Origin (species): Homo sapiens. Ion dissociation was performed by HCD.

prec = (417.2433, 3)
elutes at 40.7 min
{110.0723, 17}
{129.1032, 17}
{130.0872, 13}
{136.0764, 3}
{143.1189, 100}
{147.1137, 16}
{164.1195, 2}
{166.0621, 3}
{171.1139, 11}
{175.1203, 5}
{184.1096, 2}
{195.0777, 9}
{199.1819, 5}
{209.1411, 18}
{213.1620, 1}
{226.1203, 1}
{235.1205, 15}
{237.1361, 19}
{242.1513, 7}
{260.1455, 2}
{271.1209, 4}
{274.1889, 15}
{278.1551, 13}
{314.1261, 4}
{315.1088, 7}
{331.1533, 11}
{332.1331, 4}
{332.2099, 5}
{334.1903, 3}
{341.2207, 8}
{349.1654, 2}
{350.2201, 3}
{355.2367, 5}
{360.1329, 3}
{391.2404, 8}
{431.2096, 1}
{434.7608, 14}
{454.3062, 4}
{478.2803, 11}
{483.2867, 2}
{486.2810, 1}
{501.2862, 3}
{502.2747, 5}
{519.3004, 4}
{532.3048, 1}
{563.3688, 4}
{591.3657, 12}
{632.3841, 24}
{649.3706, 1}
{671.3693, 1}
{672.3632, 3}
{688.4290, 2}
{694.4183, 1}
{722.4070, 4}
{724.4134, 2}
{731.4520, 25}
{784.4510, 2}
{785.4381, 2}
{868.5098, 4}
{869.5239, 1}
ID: GINPHVLQIMK - 99%
Chemical formula: C56H96N16O14S
Calculated monoisotopic mass: 1248.7013 Da
Intensity explained: 76%
Backbone bonds with an ion: 9 of 10
Source protein: Nuclear pore complex protein Nup98-Nup96 (NUP98, P52948)
Position in protein: 985-995
Measured neutral mass: 1248.708 Da
Stretches of unproven order: G1-I2
Fragment ions:
ion	m/z
y1	147.1137
y2	278.1551
y3	391.2404
y4	519.3004
y5	632.3841
y6	731.4520
y7	868.5098
y7(2+)	434.7608
y8(2+)	483.2867
b2	171.1139
y1-18	129.1032
y1-17	130.0872
y2-18	260.1455
y4-18	501.2862
y4-17	502.2747
a2	143.1189
HV-28 internal	209.1411
VL internal	213.1620
PH internal	235.1205
HV internal	237.1361
LQ internal	242.1513
PHV internal	334.1903
VLQ internal	341.2207
NPH internal	349.1654
HVL internal	350.2201
LQI internal	355.2367
VLQI internal	454.3062
HVLQ internal	478.2803
LQIM internal	486.2810
imm(H)	110.0723